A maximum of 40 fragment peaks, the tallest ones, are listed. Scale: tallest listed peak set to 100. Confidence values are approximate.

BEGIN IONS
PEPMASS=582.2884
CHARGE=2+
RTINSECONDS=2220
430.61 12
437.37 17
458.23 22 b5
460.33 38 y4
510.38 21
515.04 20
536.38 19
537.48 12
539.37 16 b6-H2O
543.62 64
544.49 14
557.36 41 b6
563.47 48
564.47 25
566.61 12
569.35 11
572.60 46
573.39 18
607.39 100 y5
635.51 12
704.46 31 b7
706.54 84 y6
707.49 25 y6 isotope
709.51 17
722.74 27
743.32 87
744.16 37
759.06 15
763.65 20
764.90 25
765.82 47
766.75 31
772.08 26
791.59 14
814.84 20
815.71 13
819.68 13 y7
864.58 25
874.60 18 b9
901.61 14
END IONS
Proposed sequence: GDDGLVFGIDR - high, 99%
Mods: none
Calculated monoisotopic mass: 1162.5619 Da
Mass error: +0.3 ppm
Share of listed intensity explained: 34%
Bond coverage: 5 of 10
Protein match: Transketolase (tkt, A0AAE2EHI4)

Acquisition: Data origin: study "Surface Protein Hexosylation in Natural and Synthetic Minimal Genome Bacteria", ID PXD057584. The study covers Mycoplasmoides genitalium G37 and Mycoplasma mycoides subsp. capri str. GM12. Protein digestion was performed with trypsin. Measured on LTQ Orbitrap Velos Pro. Low-resolution MS/MS; allow 0.5 m/z on fragment masses.